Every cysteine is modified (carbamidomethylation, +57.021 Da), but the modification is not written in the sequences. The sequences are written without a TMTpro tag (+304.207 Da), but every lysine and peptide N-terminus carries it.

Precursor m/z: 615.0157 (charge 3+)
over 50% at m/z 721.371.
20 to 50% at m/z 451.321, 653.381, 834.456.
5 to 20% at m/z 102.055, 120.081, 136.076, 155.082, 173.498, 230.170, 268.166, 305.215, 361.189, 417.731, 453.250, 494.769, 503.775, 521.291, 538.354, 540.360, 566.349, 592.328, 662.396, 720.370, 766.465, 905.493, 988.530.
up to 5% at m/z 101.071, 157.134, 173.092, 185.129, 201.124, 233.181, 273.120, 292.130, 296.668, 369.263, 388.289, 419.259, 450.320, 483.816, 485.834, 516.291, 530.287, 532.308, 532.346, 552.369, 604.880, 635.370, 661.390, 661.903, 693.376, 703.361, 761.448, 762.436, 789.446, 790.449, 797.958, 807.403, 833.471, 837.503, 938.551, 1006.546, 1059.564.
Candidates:
#1 SEAELATALSDK	very high, 99%
Modifications: only the fixed ones; Elemental formula: C67[13C]14H137N15[15N]4O28; Theoretical neutral mass: 1842.0232 Da; Backbone bonds with an ion: 10 of 11; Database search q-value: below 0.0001; From protein: Lamin-B2 (Lmnb2, P21619); Protein positions: 137-148
What each peak is:
102.055  Imm-E
155.082  AT-H2O internal
157.134  LA-CO internal
173.092  AT internal
185.129  LA internal
201.124  LS internal
305.215  intact tag
419.259  y5^2
451.321  y1
521.291  b2
566.349  y2
592.328  b3
635.370  y3-H2O
653.381  y3
693.376  a4
703.361  b4-H2O
721.371  b4
766.465  y4
834.456  b5
837.503  y5
905.493  b6
938.551  y6
988.530  b7-H2O
1006.546  b7
1059.564  b8-H2O

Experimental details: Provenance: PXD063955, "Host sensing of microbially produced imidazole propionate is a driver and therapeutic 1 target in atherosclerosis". This one is from Mus musculus. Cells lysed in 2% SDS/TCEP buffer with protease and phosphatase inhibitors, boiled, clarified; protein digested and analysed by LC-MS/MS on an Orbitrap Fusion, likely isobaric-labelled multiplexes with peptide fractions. Digestion enzyme: trypsin. Mass spectrometer: Orbitrap Fusion. Fragmentation method: HCD.